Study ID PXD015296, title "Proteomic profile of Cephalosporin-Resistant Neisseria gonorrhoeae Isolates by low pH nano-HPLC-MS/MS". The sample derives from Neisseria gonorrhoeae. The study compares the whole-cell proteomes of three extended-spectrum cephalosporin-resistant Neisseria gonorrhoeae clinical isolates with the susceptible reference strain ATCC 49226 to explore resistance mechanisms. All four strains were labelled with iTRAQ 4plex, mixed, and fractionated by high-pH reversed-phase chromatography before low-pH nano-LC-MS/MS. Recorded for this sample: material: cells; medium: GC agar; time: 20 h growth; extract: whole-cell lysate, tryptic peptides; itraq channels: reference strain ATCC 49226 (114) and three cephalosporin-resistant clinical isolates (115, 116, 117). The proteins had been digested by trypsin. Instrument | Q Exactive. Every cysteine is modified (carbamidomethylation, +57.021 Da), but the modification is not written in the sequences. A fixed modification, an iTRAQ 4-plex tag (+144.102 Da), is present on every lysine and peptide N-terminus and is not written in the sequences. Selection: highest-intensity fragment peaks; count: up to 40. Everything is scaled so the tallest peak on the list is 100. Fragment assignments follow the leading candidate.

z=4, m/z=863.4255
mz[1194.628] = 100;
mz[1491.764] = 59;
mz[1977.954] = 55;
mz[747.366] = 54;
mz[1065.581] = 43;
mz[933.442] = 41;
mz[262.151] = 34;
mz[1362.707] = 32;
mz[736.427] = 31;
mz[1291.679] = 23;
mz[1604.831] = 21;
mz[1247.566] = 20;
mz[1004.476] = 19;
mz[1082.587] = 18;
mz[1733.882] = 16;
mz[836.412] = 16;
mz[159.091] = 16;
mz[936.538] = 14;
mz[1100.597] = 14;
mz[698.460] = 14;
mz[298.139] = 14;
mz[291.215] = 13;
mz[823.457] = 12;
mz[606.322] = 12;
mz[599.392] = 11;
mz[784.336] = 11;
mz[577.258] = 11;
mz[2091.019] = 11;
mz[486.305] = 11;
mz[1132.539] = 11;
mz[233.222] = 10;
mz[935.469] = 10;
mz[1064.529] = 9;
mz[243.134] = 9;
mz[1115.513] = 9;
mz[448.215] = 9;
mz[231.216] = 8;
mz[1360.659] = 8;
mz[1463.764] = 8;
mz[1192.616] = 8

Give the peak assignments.
262.151: y2 +SR, 448.215: y4 +AD, 577.258: y5 +E, 747.366: y7 +GL, 933.442: y8 +W, 1004.476: y9 +A, 1132.539: y10 +Q, 1247.566: y11 +D, 1360.659: y12 +L, 736.427: b4, 823.457: b5 +S, 936.538: b6 +L, 1065.581: b7 +E, 1194.628: b8 +E, 1291.679: b9 +P, 1362.707: b10 +A, 1491.764: b11 +E, 1604.831: b12 +L, 1733.882: b13 +E, 1977.954: b15 +ED, 2091.019: b16 +L, 1115.513: y10-NH3, 1463.764: a11, 243.134: internal-LE, 298.139: internal-EPA, 159.091: W immonium

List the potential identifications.
KGFDSLEEPAELEEDLLDQAWGLEADSR
Reliability: 0.99
Lower-ranked matches: n/a

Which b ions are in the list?
b4, b5, b6, b7, b8, b9, b10, b11, b12, b13, b15 and b16.

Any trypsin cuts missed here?
1, namely after K1.

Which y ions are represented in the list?
y2, y4, y5, y7, y8, y9, y10, y11 and y12.

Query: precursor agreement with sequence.
The mass error is +0.3 ppm, as the calculated m/z is 863.4252.